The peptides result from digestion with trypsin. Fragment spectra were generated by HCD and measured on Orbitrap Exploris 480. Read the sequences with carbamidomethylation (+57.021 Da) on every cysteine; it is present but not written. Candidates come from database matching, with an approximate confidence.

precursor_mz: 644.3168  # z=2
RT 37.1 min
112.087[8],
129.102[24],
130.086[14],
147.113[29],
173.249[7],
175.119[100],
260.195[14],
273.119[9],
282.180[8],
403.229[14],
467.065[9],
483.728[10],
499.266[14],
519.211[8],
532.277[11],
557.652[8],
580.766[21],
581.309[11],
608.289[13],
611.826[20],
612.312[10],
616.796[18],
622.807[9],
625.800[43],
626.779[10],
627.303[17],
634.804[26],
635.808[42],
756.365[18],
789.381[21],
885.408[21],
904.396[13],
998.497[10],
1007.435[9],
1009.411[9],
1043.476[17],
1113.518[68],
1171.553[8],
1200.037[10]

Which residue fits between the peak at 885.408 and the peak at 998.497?
The interval measures 113.089 and matches leucine or isoleucine (L/I), residue mass 113.084.

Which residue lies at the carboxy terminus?
Residue: arginine (R).

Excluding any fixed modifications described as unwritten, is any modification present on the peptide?
No modifications to list.

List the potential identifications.
VQRDQEELDR (very high, 99%)

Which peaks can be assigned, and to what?
imm. R-NH3 (112.09) | y1 (175.12) | y2-NH3 (273.12) | y3 (403.23) | b4 (499.27) | y4 (532.28) | parent-NH3 2+ (635.81) | b6 (756.37) | y6 (789.38) | b7 (885.41) | y7 (904.40) | b8 (998.50) | y8-NH3 (1043.48) | b9 (1113.52) | y9-NH3 (1171.55)

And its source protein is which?
PspA family transcriptional regulator-associated protein (pRL120086, Q1M517, Rhizobium johnstonii), residues 103 to 112 (not unique: other genes encoding it, 8).